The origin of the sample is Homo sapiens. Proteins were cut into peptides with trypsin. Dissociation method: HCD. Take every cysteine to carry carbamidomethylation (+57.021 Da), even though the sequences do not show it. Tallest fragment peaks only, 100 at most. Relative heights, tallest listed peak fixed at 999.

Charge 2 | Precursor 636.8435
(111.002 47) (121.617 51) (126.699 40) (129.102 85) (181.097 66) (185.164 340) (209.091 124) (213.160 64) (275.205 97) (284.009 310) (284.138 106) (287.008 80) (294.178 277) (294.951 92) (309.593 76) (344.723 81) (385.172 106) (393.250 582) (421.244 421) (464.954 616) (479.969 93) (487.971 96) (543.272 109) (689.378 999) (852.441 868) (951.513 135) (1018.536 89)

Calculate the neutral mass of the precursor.
1271.672 Da, from (m/z − 1.00728) × 2.

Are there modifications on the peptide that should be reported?
Yes, record cyclisation to pyroglutamate on the N-terminus.

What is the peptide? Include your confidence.
(-17.03)-QPIVYPWMKK, 99%

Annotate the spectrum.
275.205 (y2), 689.378 (y5), 852.441 (y6), 951.513 (y7), 209.091 (b2), 421.244 (b4), 129.102 (y1-H2O), 181.097 (a2), 294.178 (a3), 393.250 (a4), 185.164 (int IV-CO), 213.160 (int IV), 284.138 (int PW), 543.272 (int PWMK)

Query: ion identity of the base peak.
m/z 689.378 is identified as y5, representing the last 5 residues (PWMKK), charge 1+.